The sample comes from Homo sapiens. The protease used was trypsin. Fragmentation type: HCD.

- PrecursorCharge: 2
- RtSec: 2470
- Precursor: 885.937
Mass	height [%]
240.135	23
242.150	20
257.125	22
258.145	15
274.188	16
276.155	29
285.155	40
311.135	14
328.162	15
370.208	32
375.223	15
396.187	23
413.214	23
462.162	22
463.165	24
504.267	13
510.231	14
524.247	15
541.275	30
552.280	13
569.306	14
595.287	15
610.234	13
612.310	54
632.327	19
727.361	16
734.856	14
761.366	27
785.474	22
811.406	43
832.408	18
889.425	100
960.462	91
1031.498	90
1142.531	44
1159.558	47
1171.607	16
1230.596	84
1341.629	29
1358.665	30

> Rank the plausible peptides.
[Carbamyl]-QLQQAQAAGAEQEVEK - almost certain, 99%

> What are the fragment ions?
y8 (889.425) | y9 (960.462) | y10 (1031.498) | y12 (1230.596) | b5 (612.310) | y11 (1159.558) | y11-NH3 (1142.531) | b7 (811.406) | b2 (285.155) | internal LQQ (370.208) | y13 (1358.665) | b4 (541.275) | y2 (276.155) | y13-NH3 (1341.629) | y6 (761.366) | b3 (413.214) | b3-NH3 (396.187) | internal QQ (257.125) | internal LQ (242.150) | y5 (632.327) | y7 (832.408) | y3 (375.223) | y2-H2O (258.145) | internal QQA (328.162) | b5-NH3 (595.287) | b4-NH3 (524.247) | y14-H2O^2 (734.856) | y4 (504.267)

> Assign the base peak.
m/z 889.425 is identified as y8, representing the last 8 residues (GAEQEVEK), charge 1+.

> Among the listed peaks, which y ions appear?
y2, y3, y4, y5, y6, y7, y8, y9, y10, y11, y12 and y13.